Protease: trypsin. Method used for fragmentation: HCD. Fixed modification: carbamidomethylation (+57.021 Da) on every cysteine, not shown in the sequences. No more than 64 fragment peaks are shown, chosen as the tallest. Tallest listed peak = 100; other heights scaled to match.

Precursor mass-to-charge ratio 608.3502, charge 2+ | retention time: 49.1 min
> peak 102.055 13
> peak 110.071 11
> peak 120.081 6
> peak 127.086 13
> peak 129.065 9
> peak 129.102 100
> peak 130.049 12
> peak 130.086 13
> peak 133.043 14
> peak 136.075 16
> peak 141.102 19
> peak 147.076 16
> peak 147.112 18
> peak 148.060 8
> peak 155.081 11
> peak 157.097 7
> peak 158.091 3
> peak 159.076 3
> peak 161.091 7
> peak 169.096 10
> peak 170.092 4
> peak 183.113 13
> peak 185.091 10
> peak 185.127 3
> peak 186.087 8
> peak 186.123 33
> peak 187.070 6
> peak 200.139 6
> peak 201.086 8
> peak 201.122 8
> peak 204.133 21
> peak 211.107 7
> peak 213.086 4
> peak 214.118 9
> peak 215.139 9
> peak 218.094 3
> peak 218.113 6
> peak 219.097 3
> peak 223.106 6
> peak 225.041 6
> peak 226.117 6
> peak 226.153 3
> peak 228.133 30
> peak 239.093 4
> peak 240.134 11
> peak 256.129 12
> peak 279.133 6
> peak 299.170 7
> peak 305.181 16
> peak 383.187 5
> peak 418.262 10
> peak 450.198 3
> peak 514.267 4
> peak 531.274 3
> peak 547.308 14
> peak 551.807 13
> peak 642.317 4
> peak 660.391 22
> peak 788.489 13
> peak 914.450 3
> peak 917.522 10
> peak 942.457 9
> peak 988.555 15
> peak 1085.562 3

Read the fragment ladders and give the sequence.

Taking the precursor at m/z 608.3502 with its charge of 2+, we get a neutral mass of 1214.686 Da.

y ladder as read from the C-terminus, with water plus a proton (19.018) as the base:
y1 147.112: +128.094 = K
y2 204.133: +57.021 = G
y3 305.181: +101.048 = T
y4 418.262: +113.081 = L/I
y5 547.308: +129.046 = E
y6 660.391: +113.083 = L/I
y7 788.489: +128.098 = K
y8 917.522: +129.033 = E
y9 988.555: +71.033 = A
Step from the last y ion to MH+: 227.14 = a gap that may be A + R, or L/I + N, or Q + V (this step gives no order)

In the b series, reading runs from the N-terminus and begins at a proton (1.007):
b2 228.133: +227.126 = a gap that may be A + R, or L/I + N, or Q + V (this step gives no order)
b3 299.170: +71.037 = A

Partial sequence: {227.126}AEKLELTGK. L is written for L/I.

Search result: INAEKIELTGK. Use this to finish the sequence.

IN accounts for the 227.126 gap (calc. 227.127).
The whole peptide comes to 1214.687 Da, against 1214.686 measured.

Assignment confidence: 99%
Annotation: 147.112 is y1; 204.133 is y2; 305.181 is y3; 418.262 is y4; 547.308 is y5; 660.391 is y6; 788.489 is y7; 917.522 is y8; 988.555 is y9; 551.807 is y10²⁺; 228.133 is b2; 299.170 is b3; 129.102 is y1-H2O; 130.086 is y1-NH3; 186.123 is y2-H2O; 211.107 is b2-NH3; 200.139 is a2; 102.055 is immonium E